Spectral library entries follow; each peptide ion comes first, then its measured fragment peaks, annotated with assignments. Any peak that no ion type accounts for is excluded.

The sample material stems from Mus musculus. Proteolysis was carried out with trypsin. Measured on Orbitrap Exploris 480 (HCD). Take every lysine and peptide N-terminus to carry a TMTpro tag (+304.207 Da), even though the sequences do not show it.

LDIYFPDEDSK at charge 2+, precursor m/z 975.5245
1417.725|50 y9
1412.691|47 b9
1304.636|69 y8
1168.626|59 b7
1141.574|184 y7
994.506|681 y6
956.546|266 b5
928.550|146 a5
809.476|572 b4
782.425|187 y4
781.479|167 a4
764.413|48 y4-H2O
653.381|97 y3
646.412|515 b3
618.417|100 a3
538.354|668 y2
533.328|999 b2
451.321|448 y1
418.300|520 b1
390.304|210 a1
305.215|507 tag ion
213.088|64 int(PD)
136.076|113 Y immonium
120.081|67 F immonium
102.056|71 E immonium
Match probability: 99%

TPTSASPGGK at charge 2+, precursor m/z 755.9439
1105.623|549 y9
1087.611|59 y9-H2O
1008.570|35 y8
907.522|110 y7
849.469|223 b6
831.457|46 b6-H2O
821.472|44 a6
820.490|98 y6
762.436|133 b5
749.452|344 y5
746.938|40 prec-H2O 2+
734.441|34 a5
691.398|96 b4
662.420|999 y4
604.366|74 b3
565.366|75 y3
553.316|54 y9 2+
508.344|89 y2
451.321|142 y1
444.211|40 int(PTSAS)
406.263|724 b1
378.268|174 a1
305.215|237 tag ion
Match probability: 99%

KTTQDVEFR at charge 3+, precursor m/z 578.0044
995.483|176 y8
894.435|104 y7
793.388|29 y6
665.330|85 y5
591.855|426 b5 2+
550.301|810 y4
451.232|100 y3
322.188|999 y2
305.215|122 tag ion
305.162|188 y2-NH3
175.120|434 y1
158.093|134 y1-NH3
120.081|176 F immonium
112.088|38 R-NH3 immonium
Match probability: 99%

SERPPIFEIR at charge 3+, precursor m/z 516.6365
871.505|728 b5
854.476|61 b5-NH3
774.454|290 prec 2+
697.391|387 int(PPIFEI)
660.366|250 b3-NH3
630.851|302 b8 2+
584.310|110 int(PPIFE)
566.329|93 b7 2+
564.316|201 y4
521.291|88 b2
514.308|101 y8 2+
493.296|64 a2
492.795|57 b6 2+
483.790|78 b6-H2O 2+
436.256|97 b5 2+
392.247|154 b1
387.730|68 b4 2+
379.213|100 b4-NH3 2+
339.200|109 b3 2+
305.215|75 tag ion
288.204|999 y2
277.119|76 int(FE)
271.177|166 y2-NH3
175.120|846 y1
158.093|188 y1-NH3
120.081|215 F immonium
112.088|173 R-NH3 immonium
102.056|85 E immonium
Match probability: 99%

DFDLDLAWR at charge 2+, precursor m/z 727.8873
1094.574|82 b7
1035.530|371 y8
1023.537|81 b6
910.451|365 b5
888.463|32 y7
871.433|29 y7-NH3
795.424|41 b4
773.433|525 y6
682.340|210 b3
660.349|50 y5
643.322|41 y5-NH3
567.311|25 b2
545.321|999 y4
528.294|44 y4-NH3
491.215|63 int(FDLD)
432.237|94 y3
420.242|96 b1
415.210|55 y3-NH3
361.199|77 y2
344.172|191 y2-NH3
344.146|27 int(DLD)
305.215|33 tag ion
263.103|29 int(FD)
258.125|57 int(AW)
230.129|22 int(AW-CO)
229.119|37 int(DL)
175.119|371 y1
159.092|207 W immonium
158.093|67 y1-NH3
157.109|15 y1-H2O
120.081|38 F immonium
112.088|35 R-NH3 immonium
Match probability: 99%